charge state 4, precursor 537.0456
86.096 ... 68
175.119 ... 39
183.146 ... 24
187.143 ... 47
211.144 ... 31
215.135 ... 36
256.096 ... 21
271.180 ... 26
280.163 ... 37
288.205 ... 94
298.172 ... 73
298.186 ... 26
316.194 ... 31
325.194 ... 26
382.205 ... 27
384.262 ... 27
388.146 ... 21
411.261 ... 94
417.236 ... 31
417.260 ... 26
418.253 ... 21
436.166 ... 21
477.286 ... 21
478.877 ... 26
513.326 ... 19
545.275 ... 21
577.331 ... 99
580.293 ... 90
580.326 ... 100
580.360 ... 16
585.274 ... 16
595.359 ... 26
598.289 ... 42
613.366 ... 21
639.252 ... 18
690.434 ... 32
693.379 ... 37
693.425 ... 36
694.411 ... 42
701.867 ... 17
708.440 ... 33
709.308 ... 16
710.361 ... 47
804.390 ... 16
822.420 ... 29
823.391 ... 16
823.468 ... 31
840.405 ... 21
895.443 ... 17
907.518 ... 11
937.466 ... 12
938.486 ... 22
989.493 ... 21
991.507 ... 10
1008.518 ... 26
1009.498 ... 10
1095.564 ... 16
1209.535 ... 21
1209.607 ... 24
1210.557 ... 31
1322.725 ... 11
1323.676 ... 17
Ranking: {"TLTLPSLPLNSADEIYELR": 0.99}
Mods: none; Formula: C96H157N23O32; Theoretical neutral mass: 2144.1365 Da; Error: +7.8 ppm; Matched intensity: 55%; Cleavages seen: 15 of 18; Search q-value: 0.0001; Species: Homo sapiens; Stretches of unproven order: T1-L2, L4-S6
Peak annotations:
mz,ion
86.096,L/I immonium
175.119,y1
183.146,internal LP-CO
187.143,a2
211.144,internal LP
215.135,b2
271.180,y2-NH3
288.205,y2
298.172,b3-H2O
316.194,b3
388.146,internal NSAD
411.261,b4-H2O
417.236,y3
580.293,y4
595.359,b6-H2O
598.289,internal PLNSAD
613.366,b6
693.379,y5
701.867,y12-NH3(2+)
708.440,b7-H2O
710.361,y12(2+)
822.420,y6
823.468,b8
937.466,y7
991.507,y8-NH3
1008.518,y8
1095.564,y9
1209.607,y10
1323.676,b13

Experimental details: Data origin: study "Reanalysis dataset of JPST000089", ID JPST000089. Material from Homo sapiens was analysed. The sample: strain: TIG-120; material: dermal fibroblast cells. The digesting enzyme was trypsin. The instrument used was TripleTOF 5600.